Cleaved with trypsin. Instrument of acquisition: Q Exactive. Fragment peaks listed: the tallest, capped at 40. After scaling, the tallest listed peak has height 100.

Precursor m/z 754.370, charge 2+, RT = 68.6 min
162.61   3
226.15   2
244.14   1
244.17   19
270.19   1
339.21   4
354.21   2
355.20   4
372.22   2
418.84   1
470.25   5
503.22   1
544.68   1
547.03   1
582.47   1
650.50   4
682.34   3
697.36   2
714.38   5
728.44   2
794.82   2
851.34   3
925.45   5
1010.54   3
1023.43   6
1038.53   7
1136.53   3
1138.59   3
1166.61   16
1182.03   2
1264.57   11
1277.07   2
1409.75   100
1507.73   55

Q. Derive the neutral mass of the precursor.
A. A neutral mass of 1506.725 Da follows from (m/z − 1.00728) × 2.

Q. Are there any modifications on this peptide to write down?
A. Yes, phosphorylation on S3.

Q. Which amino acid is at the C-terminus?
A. Lysine, i.e. K.

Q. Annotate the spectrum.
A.
244.17 → y2 +PK
372.22 → y3 +Q
270.19 → b2 +RL
851.34 → b7
1023.43 → b9 +TA
1264.57 → b11 +IQ
226.15 → y2-H2O
354.21 → y3-H2O
355.20 → y3-NH3
339.21 → b3-H3PO4
470.25 → b4-H3PO4
682.34 → b6-H3PO4
925.45 → b9-H3PO4
503.22 → b9-H2O^2
1038.53 → b10-H3PO4
1507.73 → p

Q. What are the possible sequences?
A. RLS[+79.9663]MPDATAIQPK
Reliability: confident, 99%